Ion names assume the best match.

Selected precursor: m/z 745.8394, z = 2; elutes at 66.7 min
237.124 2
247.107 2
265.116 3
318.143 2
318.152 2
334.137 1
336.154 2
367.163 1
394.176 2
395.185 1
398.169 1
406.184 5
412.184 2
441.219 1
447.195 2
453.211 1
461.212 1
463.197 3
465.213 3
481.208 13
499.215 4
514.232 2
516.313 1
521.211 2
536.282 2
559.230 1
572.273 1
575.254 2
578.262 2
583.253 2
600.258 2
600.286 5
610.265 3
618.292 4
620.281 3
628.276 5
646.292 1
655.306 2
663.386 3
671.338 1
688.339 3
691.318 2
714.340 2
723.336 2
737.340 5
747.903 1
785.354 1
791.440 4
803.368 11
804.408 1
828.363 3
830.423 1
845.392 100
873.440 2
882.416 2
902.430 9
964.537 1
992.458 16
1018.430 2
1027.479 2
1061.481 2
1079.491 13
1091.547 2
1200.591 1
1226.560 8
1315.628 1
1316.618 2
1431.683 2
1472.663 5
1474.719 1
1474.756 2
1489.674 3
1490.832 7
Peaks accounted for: 237.124 = a_2+ | 247.107 = b_2-H2O+ | 265.116 = b_2+ | 318.143 = int(TFS-H2O) | 336.154 = int(TFS) | 394.176 = b_3-H2O+ | 406.184 = y_3+ | 412.184 = b_3+ | 481.208 = b_4-H2O+ | 499.215 = b_4+ | 521.211 = y_4+ | 618.292 = a_5+ | 620.281 = y_5+ | 628.276 = b_5-H2O+ | 646.292 = b_5+ | 655.306 = y_12-H2O++ | 691.318 = y_6+ | 828.363 = y_8-NH3+ | 845.392 = y_8+ | 992.458 = y_9+ | 1061.481 = y_10-H2O+ | 1079.491 = y_10+ | 1226.560 = y_11+
Match: YTFSFPGAVDAC[+57.0215]R
Confidence: almost certain, 99%
PTMs: carbamidomethylation on C12 | Chemical formula: C67H95N17O20S | Monoisotopic mass: 1489.6660 Da | Mass error: -1.2 ppm | Share of listed intensity explained: 62% | Backbone bonds with an ion: 8 of 12 | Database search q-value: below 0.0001 | Observed mass: 1489.664 Da

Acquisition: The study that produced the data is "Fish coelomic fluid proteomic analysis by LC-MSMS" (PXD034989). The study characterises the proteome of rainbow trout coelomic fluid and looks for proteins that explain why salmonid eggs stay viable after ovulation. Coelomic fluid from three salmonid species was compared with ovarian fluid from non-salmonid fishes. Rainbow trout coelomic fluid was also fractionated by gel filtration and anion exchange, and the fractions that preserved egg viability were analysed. The proteins underwent trypsin digestion. The instrument in this experiment was timsTOF Pro.